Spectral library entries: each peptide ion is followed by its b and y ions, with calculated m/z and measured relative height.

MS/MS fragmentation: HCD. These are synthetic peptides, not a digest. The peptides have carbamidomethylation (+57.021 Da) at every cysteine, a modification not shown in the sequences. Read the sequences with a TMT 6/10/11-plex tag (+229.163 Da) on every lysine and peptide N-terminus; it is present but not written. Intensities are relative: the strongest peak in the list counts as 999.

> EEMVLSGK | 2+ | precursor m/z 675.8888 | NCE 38
<peaks>
359.213 ... 539 b1
376.276 ... 659 y1
433.297 ... 490 y2
488.255 ... 949 b2
520.329 ... 819 y3
619.296 ... 969 b3
633.413 ... 999 y4
718.364 ... 949 b4
732.482 ... 300 y5
831.448 ... 549 b5
863.522 ... 290 y6
918.480 ... 280 b6
975.502 ... 130 b7
992.565 ... 230 y7
</peaks>

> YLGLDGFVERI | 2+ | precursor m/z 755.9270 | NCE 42
<peaks>
132.102 ... 30 y1
288.203 ... 320 y2
393.234 ... 849 b1
417.246 ... 60 y3
506.318 ... 270 b2
516.314 ... 30 y4
563.339 ... 430 b3
663.382 ... 20 y5
676.423 ... 190 b4
690.380 ... 50 b10^2+
720.404 ... 999 y6
791.450 ... 480 b5
835.431 ... 70 y7
848.472 ... 559 b6
948.515 ... 10 y8
995.540 ... 270 b7
1005.536 ... 290 y9
1094.608 ... 60 b8
1118.620 ... 110 y10
</peaks>

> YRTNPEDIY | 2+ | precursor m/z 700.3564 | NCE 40
<peaks>
182.081 ... 50 y1
295.165 ... 10 y2
382.716 ... 60 b4^2+
393.234 ... 30 b1
431.243 ... 30 b5^2+
495.764 ... 150 b6^2+
549.335 ... 20 b2
553.277 ... 999 b7^2+
609.819 ... 20 b8^2+
636.288 ... 10 y5
650.382 ... 20 b3
764.425 ... 40 b4
990.521 ... 20 b6
1105.548 ... 100 b7
</peaks>

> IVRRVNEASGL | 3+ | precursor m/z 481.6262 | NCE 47
<peaks>
132.102 ... 999 y1
189.123 ... 430 y2
276.155 ... 20 y3
299.716 ... 70 b3^2+
343.254 ... 290 b1
377.766 ... 60 b4^2+
427.300 ... 90 b5^2+
442.323 ... 130 b2
484.322 ... 120 b6^2+
548.843 ... 150 b7^2+
584.362 ... 30 b8^2+
598.424 ... 40 b3
627.878 ... 20 b9^2+
</peaks>

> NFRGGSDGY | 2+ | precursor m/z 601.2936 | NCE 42
<peaks>
182.081 ... 380 y1
239.103 ... 180 y2
344.213 ... 300 b1
352.706 ... 20 b4^2+
354.130 ... 10 y3
381.216 ... 40 b5^2+
424.732 ... 60 b6^2+
482.246 ... 999 b7^2+
491.282 ... 300 b2
510.757 ... 70 b8^2+
555.205 ... 30 y6
647.383 ... 20 b3
761.426 ... 20 b5
848.458 ... 30 b6
858.374 ... 70 y8
963.485 ... 40 b7
</peaks>

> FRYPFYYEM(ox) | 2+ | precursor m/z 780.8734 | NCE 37
<peaks>
166.053 ... 387 y1
295.096 ... 71 y2
377.239 ... 153 b1
397.232 ... 112 b4^2+
458.159 ... 51 y3
470.766 ... 449 b5^2+
533.340 ... 275 b2
552.297 ... 999 b6^2+
633.829 ... 775 b7^2+
696.403 ... 82 b3
698.350 ... 785 b8^2+
793.456 ... 31 b4
940.524 ... 459 b5
1103.588 ... 540 b6
1266.651 ... 163 b7
1395.693 ... 82 b8
</peaks>

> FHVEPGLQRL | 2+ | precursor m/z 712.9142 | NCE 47
<peaks>
132.102 ... 30 y1
288.203 ... 80 y2
377.239 ... 859 b1
416.262 ... 70 y3
420.234 ... 80 b5^2+
448.745 ... 30 b6^2+
514.298 ... 999 b2
529.346 ... 20 y4
586.367 ... 60 y5
613.366 ... 260 b3
683.420 ... 529 y6
742.409 ... 250 b4
812.462 ... 50 y7
839.461 ... 20 b5
896.483 ... 50 b6
911.531 ... 80 y8
1048.590 ... 30 y9
1137.625 ... 10 b8
</peaks>

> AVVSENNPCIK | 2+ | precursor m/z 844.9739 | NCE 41
<peaks>
301.207 ... 999 b1
376.276 ... 490 y1
400.276 ... 869 b2
489.360 ... 190 y2
499.344 ... 420 b3
586.376 ... 200 b4
649.390 ... 80 y3
715.419 ... 190 b5
746.443 ... 490 y4
829.462 ... 190 b6
860.486 ... 50 y5
943.505 ... 150 b7
974.529 ... 30 y6
1040.557 ... 10 b8
1103.572 ... 10 y7
1190.604 ... 30 y8
1200.588 ... 10 b9
1289.672 ... 10 y9
</peaks>

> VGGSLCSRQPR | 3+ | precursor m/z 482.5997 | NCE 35
<peaks>
175.119 ... 490 y1
272.172 ... 290 y2
278.669 ... 30 y4^2+
322.185 ... 130 y5^2+
329.239 ... 120 b1
386.260 ... 60 b2
400.230 ... 220 y3
402.201 ... 50 y6^2+
443.282 ... 170 b3
458.743 ... 20 y7^2+
523.784 ... 260 b8^2+
530.314 ... 999 b4
530.769 ... 50 y9^2+
559.280 ... 480 y10^2+
587.814 ... 200 b9^2+
636.340 ... 270 b10^2+
643.398 ... 350 b5
803.428 ... 40 b6
</peaks>

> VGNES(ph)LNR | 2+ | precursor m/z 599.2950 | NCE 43
<peaks>
175.119 ... 999 y1
289.162 ... 130 y2
329.239 ... 360 b1
386.260 ... 230 b2
402.246 ... 160 y3
500.303 ... 460 b3
629.346 ... 260 b4
</peaks>

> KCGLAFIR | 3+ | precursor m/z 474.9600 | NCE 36
<peaks>
175.119 ... 619 y1
288.203 ... 30 y2
294.218 ... 60 b1^2+
374.233 ... 40 b2^2+
402.744 ... 170 b3^2+
435.271 ... 40 y3
459.286 ... 360 b4^2+
494.804 ... 999 b5^2+
506.309 ... 90 y4
568.339 ... 639 b6^2+
619.393 ... 50 y5
624.881 ... 160 b7^2+
676.414 ... 90 y6
836.445 ... 170 y7
917.564 ... 20 b4
988.601 ... 40 b5
1135.670 ... 20 b6
</peaks>

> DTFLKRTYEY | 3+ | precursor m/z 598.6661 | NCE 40
<peaks>
182.081 ... 410 y1
311.124 ... 90 y2
345.197 ... 999 b1
446.245 ... 629 b2
532.331 ... 699 b5^2+
593.313 ... 749 b3
674.877 ... 80 y8^2+
706.397 ... 230 b4
725.401 ... 460 y9^2+
731.336 ... 70 y5
</peaks>